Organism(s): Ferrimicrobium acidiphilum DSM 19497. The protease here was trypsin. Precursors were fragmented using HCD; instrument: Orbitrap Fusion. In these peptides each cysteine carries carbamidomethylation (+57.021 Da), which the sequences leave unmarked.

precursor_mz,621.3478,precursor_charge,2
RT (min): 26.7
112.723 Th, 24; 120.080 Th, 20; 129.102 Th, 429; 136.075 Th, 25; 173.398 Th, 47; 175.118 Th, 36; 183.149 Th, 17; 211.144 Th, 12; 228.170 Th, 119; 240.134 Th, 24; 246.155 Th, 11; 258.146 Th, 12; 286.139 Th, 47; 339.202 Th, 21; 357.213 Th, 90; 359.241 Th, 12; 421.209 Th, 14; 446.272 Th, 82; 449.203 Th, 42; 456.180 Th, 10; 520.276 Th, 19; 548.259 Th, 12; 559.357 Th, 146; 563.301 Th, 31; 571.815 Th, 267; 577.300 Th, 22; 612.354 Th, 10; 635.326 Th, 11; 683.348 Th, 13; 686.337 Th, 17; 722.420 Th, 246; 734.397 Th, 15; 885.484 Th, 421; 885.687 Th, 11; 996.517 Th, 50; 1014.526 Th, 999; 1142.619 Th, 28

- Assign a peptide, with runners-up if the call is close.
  {"VKEYYLSLAR": "high, 99%"}

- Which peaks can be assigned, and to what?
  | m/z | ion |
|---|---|
| 175.118 | y1 +R |
| 246.155 | y2 +A |
| 359.241 | y3 +L |
| 446.272 | y4 +S |
| 559.357 | y5 +L |
| 722.420 | y6 +Y |
| 885.484 | y7 +Y |
| 1014.526 | y8 +E |
| 1142.619 | y9 +K |
| 571.815 | y9(2+) |
| 228.170 | b2 +VK |
| 357.213 | b3 +E |
| 520.276 | b4 +Y |
| 996.517 | y8-H2O |
| 563.301 | y9-NH3(2+) |
| 211.144 | b2-NH3 |
| 339.202 | b3-H2O |
| 240.134 | int. KE-H2O |
| 258.146 | int. KE |
| 421.209 | int. KEY |
| 456.180 | int. EYY |
| 136.075 | imm. Y |

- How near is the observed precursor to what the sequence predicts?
  Theoretical m/z = 621.3481, thus error = -0.4 ppm.

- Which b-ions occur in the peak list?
  b2, b3 and b4.